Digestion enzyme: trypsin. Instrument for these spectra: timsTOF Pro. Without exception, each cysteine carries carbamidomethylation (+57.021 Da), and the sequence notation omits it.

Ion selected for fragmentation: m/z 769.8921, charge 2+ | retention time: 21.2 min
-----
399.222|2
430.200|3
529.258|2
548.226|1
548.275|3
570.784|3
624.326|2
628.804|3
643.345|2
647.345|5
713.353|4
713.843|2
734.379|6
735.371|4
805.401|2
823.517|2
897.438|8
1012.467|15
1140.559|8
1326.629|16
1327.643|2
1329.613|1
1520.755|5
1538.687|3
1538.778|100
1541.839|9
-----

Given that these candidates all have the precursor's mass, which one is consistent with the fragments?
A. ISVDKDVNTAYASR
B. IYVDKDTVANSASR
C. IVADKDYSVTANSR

IVADKDYSVTANSR, listed as C. In terms of matched b and y ions, the counts are 1 for A, 3 for B and 11 for C.

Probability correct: 99%
Ions assigned: p at 1538.78, y12 at 1326.63, y9 at 1012.47, y10 at 1140.56, y8 at 897.44, y7 at 734.38, y6 at 647.35, y13^2+ at 713.35, y4-NH3 at 430.20, y10^2+ at 570.78, y5 at 548.28, y12 isotope at 1327.64, b4 at 399.22, b7 at 805.40, b6-H2O at 624.33